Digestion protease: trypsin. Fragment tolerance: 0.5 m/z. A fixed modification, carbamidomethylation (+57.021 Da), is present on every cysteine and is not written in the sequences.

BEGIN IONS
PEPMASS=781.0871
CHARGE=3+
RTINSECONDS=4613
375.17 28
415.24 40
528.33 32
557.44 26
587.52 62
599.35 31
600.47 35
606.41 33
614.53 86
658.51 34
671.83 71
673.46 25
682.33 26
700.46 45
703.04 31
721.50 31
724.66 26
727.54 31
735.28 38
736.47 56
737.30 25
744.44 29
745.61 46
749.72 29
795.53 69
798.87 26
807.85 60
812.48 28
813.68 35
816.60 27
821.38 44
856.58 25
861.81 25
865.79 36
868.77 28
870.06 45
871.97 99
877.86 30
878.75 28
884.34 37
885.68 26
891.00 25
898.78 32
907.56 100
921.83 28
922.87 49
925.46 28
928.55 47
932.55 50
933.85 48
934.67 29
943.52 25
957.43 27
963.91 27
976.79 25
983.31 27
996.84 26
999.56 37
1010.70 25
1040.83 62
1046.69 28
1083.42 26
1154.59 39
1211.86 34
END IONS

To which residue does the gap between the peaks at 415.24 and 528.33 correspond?
The gap equals 113.09 and corresponds to leucine or isoleucine (L/I), which has a residue mass of 113.08.

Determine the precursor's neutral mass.
It is 2340.239 Da, since (m/z − 1.00728) × 3 gives that value.

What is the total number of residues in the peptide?
Peptide length = 22 residues.

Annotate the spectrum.
y3: 375.17
y5: 587.52
y11: 1211.86
y11++: 606.41
y13++: 736.47
y16++: 871.97
y17++: 907.56
y18++: 963.91
b4: 415.24
b5: 528.33
b6: 599.35
b8: 813.68
b12++: 614.53
b17++: 877.86
b20++: 1040.83
b18-H2O++: 925.46
b13++ or y12++: 671.83
y6 or b7: 700.46
b16-H2O++ or y15-H2O++: 812.48
b16++ or y15++: 821.38
y9 or b10: 999.56

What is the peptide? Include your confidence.
(-17.03)-QVFGLATLGEMPDDIALLVLSR (confidence 0.99)